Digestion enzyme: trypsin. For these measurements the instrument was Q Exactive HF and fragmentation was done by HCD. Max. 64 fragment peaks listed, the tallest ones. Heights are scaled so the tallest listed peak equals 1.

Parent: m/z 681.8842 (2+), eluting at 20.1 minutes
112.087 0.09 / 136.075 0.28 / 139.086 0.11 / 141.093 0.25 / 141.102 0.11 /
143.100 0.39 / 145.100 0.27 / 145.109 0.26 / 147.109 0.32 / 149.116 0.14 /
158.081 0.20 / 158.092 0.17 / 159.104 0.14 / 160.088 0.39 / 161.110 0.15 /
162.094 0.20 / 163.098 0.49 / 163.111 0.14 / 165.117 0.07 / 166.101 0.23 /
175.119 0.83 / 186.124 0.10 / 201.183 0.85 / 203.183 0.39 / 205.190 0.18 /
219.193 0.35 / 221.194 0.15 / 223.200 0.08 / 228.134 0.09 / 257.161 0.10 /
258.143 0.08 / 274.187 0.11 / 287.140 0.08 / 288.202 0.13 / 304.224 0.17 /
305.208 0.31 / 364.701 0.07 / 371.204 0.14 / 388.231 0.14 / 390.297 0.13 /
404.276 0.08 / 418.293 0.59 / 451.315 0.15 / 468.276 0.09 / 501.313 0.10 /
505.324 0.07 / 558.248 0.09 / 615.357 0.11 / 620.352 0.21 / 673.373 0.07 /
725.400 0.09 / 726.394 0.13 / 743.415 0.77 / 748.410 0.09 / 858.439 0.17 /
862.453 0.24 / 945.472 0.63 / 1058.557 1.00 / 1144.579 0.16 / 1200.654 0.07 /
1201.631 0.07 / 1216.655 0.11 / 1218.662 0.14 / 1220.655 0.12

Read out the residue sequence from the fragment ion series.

For the precursor at m/z 681.8842 in charge state 2+, the neutral mass is 1361.754 Da.

For the y series, read from the C-terminus and start from water plus a proton (19.018):
y1 175.119: +156.101 = R
y2 274.187: +99.068 = V
y3 388.231: +114.044 = N
y4 501.313: +113.082 = L/I
y5 615.357: +114.044 = N
y6 743.415: +128.058 = Q
y7 858.439: +115.024 = D
y8 945.472: +87.033 = S
Remaining mass between the last y ion and MH+: 417.29 = L/I with the terminal +304.21

Start at 1.007 (a proton) and follow the b series from the N-terminus:
b1 418.293: +417.286 = L/I with the terminal +304.21
b2 505.324: +87.031 = S
b3 620.352: +115.028 = D
b4 748.410: +128.058 = Q
b5 862.453: +114.043 = N

Answer: the peptide is [iTRAQ8plex]-LSDQNINVR, with calculated mass 1361.757 Da. Caveat: nothing in these steps tells L from I.

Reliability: 99%
Fragment assignments:
  112.087 Imm-R-17
  158.092 y1-17
  175.119 y1
  257.161 y2-17
  274.187 y2
  371.204 y3-17
  388.231 y3
  390.297 a1
  418.293 b1
  501.313 y4
  505.324 b2
  615.357 y5
  620.352 b3
  673.373 p-17(2+)
  726.394 y6-17
  743.415 y6
  748.410 b4
  858.439 y7
  862.453 b5
  945.472 y8